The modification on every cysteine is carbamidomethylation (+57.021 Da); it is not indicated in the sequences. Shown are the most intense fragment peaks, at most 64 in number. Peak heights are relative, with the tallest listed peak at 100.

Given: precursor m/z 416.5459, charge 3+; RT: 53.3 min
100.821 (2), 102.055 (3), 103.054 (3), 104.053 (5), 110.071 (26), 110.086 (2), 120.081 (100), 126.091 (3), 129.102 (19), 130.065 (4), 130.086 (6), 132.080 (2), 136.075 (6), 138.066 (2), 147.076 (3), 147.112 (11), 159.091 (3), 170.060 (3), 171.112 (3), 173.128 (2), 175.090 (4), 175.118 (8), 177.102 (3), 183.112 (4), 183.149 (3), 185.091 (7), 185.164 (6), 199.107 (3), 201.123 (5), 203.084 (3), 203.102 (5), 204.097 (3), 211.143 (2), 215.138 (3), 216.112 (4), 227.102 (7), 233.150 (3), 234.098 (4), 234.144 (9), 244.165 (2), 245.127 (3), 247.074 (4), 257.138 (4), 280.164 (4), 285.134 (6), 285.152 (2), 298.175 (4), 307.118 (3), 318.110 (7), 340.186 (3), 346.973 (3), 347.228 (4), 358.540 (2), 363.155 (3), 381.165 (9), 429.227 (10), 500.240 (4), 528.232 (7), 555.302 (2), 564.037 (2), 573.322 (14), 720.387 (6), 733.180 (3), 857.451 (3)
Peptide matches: {"FGWHFPELSK": 0.99}
Modifications: none | Formula: C62H82N14O14 | Calculated monoisotopic mass: 1246.6135 Da | Precursor mass error: +1.9 ppm | Bonds covered: 6 of 9 | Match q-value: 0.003 | Observed mass: 1246.616 Da
Fragment annotation:
102.06 → Imm-E
110.07 → Imm-H
120.08 → Imm-F
129.10 → y1-H2O
130.09 → y1-NH3
147.11 → y1
159.09 → Imm-W
173.13 → internal LS-CO
177.10 → a2
183.11 → internal LS-H2O
199.11 → internal PE-CO
201.12 → internal LS
227.10 → internal PE
234.14 → y2
245.13 → internal FP
257.14 → internal HF-CO
285.13 → internal HF
340.19 → internal PEL
347.23 → y3
381.17 → internal GWH
429.23 → y7++
500.24 → a4
528.23 → b4
573.32 → y5
720.39 → y6
857.45 → y7

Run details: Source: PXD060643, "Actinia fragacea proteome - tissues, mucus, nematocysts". Origin (species): Actinia fragacea. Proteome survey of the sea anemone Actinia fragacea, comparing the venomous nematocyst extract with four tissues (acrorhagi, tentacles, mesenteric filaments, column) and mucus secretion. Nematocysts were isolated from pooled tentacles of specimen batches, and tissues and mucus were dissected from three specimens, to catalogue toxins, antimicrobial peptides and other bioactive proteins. Sample details: extract: SDT buffer protein extract, trypsin digest. The protease used was trypsin. Instrument of acquisition: Q Exactive HF.